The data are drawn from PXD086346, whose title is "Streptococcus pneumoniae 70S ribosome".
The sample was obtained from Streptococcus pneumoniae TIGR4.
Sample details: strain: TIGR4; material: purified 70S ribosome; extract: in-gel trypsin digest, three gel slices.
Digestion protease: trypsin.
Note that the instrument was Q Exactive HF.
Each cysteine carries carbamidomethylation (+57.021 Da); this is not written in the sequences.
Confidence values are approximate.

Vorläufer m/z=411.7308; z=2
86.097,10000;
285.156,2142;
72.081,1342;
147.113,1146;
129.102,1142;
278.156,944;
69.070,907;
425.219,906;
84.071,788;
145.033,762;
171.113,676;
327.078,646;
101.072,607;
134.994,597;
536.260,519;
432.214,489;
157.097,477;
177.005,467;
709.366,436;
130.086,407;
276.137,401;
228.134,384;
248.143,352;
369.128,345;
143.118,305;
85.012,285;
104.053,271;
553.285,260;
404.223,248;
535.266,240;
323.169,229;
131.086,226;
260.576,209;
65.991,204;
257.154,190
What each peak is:
mz,ion
72.081,immonium V
86.097,immonium L/I
101.072,immonium Q
104.053,immonium M
129.102,y1-H2O+
130.086,y1-NH3+
143.118,a2+
147.113,y1+
157.097,int GV
171.113,b2+
228.134,int VQ
276.137,int QF
278.156,y2+
285.156,int GVQ
425.219,y3+
536.260,y4-NH3+
553.285,y4+
709.366,y6+
Match: IGVQFMK - 0.99
Modifications: none | Elemental formula: C38H63N9O9S | Share of listed intensity explained: 76% | Backbone bonds with an ion: 6 of 6 | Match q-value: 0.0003 | Protein: DEAD-box ATP-dependent RNA helicase CshA (cshA, P0A4D7) | Location: 191-197 | Organism: Streptococcus pneumoniae | Neutral mass: 821.447 Da | Order taken from the database: none